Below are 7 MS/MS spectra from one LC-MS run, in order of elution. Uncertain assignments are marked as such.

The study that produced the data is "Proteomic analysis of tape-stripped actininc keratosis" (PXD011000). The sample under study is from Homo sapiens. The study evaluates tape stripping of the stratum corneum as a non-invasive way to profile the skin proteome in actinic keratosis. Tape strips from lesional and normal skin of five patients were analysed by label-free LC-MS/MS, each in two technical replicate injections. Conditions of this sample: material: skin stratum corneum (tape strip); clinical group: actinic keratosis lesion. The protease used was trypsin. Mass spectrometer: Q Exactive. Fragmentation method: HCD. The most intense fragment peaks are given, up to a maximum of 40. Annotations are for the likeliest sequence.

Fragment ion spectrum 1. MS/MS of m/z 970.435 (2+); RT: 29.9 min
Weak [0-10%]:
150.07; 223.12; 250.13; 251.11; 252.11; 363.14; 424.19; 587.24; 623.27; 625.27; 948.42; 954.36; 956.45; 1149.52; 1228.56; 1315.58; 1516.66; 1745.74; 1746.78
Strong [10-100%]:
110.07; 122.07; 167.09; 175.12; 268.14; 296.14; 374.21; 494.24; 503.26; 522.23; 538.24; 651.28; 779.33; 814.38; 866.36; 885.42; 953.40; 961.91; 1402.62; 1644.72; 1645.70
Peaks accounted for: 110.07 (imm. H), 167.09 (a1), 175.12 (y1), 268.14 (a2), 296.14 (b2), 374.21 (y3), 424.19 (b3), 503.26 (y4), 538.24 (b4), 625.27 (b5), 814.38 (y7), 885.42 (y8), 956.45 (y9), 961.91 (precursor-NH3²⁺), 1228.56 (y12), 1315.58 (y13), 1402.62 (y14), 1516.66 (y15), 1644.72 (y16)
Proposed peptide: (+57.02)-HTQNSSSGQAASSHEQAR
Est. probability: 40%
Competing matches: H(+57.02)TQNSSSGQAASSHEQAR 30%
The doubt is over which residue is modified.

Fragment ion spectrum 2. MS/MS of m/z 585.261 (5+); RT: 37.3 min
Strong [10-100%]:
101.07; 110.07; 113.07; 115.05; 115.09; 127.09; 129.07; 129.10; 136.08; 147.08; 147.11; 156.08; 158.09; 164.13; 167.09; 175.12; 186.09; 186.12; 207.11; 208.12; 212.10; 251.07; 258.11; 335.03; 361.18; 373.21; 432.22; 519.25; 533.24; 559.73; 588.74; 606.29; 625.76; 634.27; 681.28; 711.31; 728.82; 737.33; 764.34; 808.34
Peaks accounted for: 101.07 (a1), 110.07 (imm. H), 115.05 (GG internal), 129.07 (AG internal), 158.09 (y1-NH3), 175.12 (y1), 186.09 (GQ internal), 258.11 (AGE internal), 361.18 (y3), 432.22 (y4), 519.25 (y5), 559.73 (b11-H2O²⁺), 588.74 (b12-NH3²⁺), 606.29 (y6), 625.76 (b13²⁺), 681.28 (b14-NH3²⁺), 728.82 (y14-NH3²⁺), 737.33 (y14²⁺), 764.34 (y15-NH3²⁺)
Proposed peptide: QSGTHHAENSSGGQAASSHEQ(+0.98)ARSSAGER
Est. probability: 55%
Competing matches: QSGTHHAEN(+0.98)SSGGQAASSHEQARSSAGER 20%; QSGTHHAENSSGGQ(+0.98)AASSHEQARSSAGER 15%
Protein: Filaggrin (FLG, P20930)

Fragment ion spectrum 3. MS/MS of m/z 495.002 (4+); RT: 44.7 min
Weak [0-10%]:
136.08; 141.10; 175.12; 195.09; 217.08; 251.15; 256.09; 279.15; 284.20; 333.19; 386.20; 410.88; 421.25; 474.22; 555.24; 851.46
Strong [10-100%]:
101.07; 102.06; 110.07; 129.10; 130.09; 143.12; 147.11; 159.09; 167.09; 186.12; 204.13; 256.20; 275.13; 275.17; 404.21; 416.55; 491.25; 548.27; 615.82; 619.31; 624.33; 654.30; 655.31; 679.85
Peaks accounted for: 101.07 (imm. Q), 102.06 (imm. E), 110.07 (imm. H), 129.10 (y1-H2O), 130.09 (y1-NH3), 143.12 (a1), 147.11 (y1), 167.09 (HG-CO internal), 186.12 (y2-H2O), 195.09 (HG internal), 204.13 (y2), 217.08 (SE internal), 251.15 (IH internal), 256.20 (a2), 275.13 (HH internal), 275.17 (y3), 284.20 (b2), 386.20 (y4-H2O), 404.21 (y4), 410.88 (b11³⁺), 421.25 (b3), 474.22 (y5-NH3), 491.25 (y5), 548.27 (y6), 615.82 (b11²⁺), 619.31 (y7), 679.85 (b12²⁺), 851.46 (b7)
Proposed peptide: (+57.02)-LIHHGVHHGANQAGSEAGK
Est. probability: 70%

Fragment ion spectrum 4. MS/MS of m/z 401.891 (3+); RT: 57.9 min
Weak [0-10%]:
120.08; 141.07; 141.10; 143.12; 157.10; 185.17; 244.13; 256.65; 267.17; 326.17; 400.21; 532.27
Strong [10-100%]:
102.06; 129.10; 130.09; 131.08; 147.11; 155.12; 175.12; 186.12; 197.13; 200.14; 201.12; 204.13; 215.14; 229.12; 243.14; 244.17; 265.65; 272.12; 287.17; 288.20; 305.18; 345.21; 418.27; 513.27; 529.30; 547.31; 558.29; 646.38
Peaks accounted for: 102.06 (imm. E), 129.10 (y1-H2O), 130.09 (y1-NH3), 131.08 (a1), 147.11 (y1), 157.10 (GV internal), 186.12 (y2-H2O), 197.13 (IT-H2O internal), 201.12 (y4-NH3²⁺), 204.13 (y2), 215.14 (IT internal), 229.12 (VE internal), 244.13 (KD internal), 272.12 (DGV internal), 287.17 (b2), 305.18 (y3), 418.27 (y4), 529.30 (y5-H2O), 547.31 (y5), 558.29 (b5), 646.38 (y6)
Proposed peptide: (+57.02)-TKDGVVEITGK
Est. probability: 65%

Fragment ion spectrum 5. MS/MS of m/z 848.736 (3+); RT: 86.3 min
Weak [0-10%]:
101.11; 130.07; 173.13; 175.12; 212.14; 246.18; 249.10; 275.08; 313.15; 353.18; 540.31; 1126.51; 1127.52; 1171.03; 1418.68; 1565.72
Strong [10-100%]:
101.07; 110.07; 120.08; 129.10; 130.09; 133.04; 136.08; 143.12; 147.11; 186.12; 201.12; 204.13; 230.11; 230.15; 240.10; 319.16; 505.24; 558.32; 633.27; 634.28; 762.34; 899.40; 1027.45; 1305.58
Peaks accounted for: 101.07 (imm. Q), 101.11 (a1), 110.07 (imm. H), 120.08 (imm. F), 129.10 (y1-H2O), 130.09 (y1-NH3), 133.04 (imm. C(cam)), 147.11 (y1), 173.13 (TV-CO internal), 186.12 (y2-H2O), 201.12 (TV internal), 204.13 (y2), 212.14 (b2-H2O), 230.11 (TQ internal), 230.15 (b2), 275.08 (C(+57.02)N internal), 319.16 (y3), 505.24 (y4), 540.31 (b5-H2O), 558.32 (b5), 634.28 (y5), 762.34 (y6), 899.40 (y7), 1027.45 (y8), 1126.51 (y9), 1127.52 (y9 13C), 1171.03 (b20²⁺), 1305.58 (b12), 1418.68 (b13), 1565.72 (y14)
Proposed peptide: KTQTVC(+57.02)NFTD(-18.01)GALVQHQEWDGK
Est. probability: 75%
Competing matches: KTQTVC(+57.02)NFT(-18.01)DGALVQHQEWDGK 15%
The doubt is over which residue is modified.
Protein: Fatty acid-binding protein 5 (FABP5, Q01469)

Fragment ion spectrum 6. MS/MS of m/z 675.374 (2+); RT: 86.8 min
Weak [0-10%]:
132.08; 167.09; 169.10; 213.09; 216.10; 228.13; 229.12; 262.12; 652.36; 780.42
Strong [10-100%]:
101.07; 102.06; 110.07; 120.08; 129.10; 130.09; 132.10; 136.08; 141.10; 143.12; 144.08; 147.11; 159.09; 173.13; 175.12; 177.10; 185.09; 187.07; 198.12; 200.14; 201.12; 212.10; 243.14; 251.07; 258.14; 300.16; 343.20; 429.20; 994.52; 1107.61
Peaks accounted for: 101.07 (imm. Q), 120.08 (imm. F), 129.10 (y1-H2O), 130.09 (y1-NH3), 147.11 (y1), 243.14 (b2), 258.14 (SGL internal), 652.36 (y6), 780.42 (y7), 994.52 (y9), 1107.61 (y10)
Proposed peptide: (+57.02)-GKLDVQFSGLTK
Est. probability: 35%

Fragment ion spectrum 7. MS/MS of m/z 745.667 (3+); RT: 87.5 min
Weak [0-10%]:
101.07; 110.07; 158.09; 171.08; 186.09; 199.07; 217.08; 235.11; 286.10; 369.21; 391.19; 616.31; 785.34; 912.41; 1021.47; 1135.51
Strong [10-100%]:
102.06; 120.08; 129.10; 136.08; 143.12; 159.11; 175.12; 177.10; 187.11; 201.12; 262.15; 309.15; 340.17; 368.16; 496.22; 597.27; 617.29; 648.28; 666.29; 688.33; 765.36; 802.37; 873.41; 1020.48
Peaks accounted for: 101.07 (imm. Q), 102.06 (imm. E), 120.08 (imm. F), 136.08 (imm. Y), 158.09 (y1-NH3), 159.11 (SV-CO internal), 175.12 (y1), 177.10 (a1), 186.09 (AN internal), 187.11 (SV internal), 199.07 (ES-H2O internal), 217.08 (ES internal), 262.15 (y2), 309.15 (y5²⁺), 340.17 (a2), 368.16 (b2), 391.19 (y3), 496.22 (b3), 597.27 (b4), 617.29 (y5), 666.29 (b5-H2O), 688.33 (y6), 765.36 (b6-H2O), 785.34 (y7-NH3), 802.37 (y7), 873.41 (y8), 912.41 (b7), 1020.48 (y9), 1135.51 (y10)
Proposed peptide: (+57.02)-FYQTSVESTDFANAPEESR
Est. probability: 70%